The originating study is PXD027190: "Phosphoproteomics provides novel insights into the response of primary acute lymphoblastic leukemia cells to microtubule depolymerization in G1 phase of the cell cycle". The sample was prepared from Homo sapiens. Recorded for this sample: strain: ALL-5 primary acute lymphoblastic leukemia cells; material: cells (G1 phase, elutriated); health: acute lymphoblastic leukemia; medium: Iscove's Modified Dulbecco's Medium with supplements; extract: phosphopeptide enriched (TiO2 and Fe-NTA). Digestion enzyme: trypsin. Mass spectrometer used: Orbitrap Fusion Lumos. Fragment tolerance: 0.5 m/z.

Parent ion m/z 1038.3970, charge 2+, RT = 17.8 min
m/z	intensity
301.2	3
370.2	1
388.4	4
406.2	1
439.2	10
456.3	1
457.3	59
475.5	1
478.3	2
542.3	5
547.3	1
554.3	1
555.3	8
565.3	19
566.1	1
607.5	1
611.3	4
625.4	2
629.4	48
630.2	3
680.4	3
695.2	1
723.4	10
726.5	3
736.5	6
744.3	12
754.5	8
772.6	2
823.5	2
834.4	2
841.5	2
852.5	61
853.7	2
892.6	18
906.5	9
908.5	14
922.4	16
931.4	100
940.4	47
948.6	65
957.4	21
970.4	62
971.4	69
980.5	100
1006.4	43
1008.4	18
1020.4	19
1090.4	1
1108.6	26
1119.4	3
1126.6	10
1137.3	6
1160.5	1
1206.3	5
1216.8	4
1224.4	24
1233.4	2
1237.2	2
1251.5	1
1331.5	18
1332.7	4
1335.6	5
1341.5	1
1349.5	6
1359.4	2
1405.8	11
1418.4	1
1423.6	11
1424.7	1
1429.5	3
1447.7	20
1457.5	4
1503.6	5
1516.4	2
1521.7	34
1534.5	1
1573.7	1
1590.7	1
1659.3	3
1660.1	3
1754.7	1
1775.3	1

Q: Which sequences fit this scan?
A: (+229.16)-ASS(+79.97)PAESS(+79.97)PEDSGYM(+15.99)R
Confidence: 0.95

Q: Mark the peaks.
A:
y4+	542.3
y5+ +S	629.4
y6+ +D	744.3
y8+ +PE	970.4
y9+ +S(+79.97)	1137.3
y10+ +S	1224.4
y13+ +PAE	1521.7
b1+ +(+229.16)-A	301.2
b2+ +S	388.4
b3+ +S(+79.97)	555.3
b5+ +PA	723.4
b6+ +E	852.5
b10+	1332.7
b11+ +D	1447.7
y5-H2O+	611.3
y6-H2O+	726.5
y9-H2O+	1119.4
y10-H3PO4+	1126.6
y10-H2O+	1206.3
y11-H2O+	1335.6
y13-H3PO4+	1423.6
y13-H2O+	1503.6
y14-H3PO4+	1590.7
b3-H3PO4+	457.3
b4-H3PO4+	554.3
b5-H3PO4+	625.4
b6-H3PO4+	754.5
b6-H2O+	834.4
b7-H3PO4+	841.5
b7-NH3+	922.4
b8-H3PO4+	1008.4
b11-H3PO4+	1349.5
b11-H2O+	1429.5
b12-H2O+	1516.4
y5+ isotope	630.2
y13-H3PO4+ isotope	1424.7

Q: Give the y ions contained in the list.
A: y4, y5, y6, y8, y9, y10 and y13.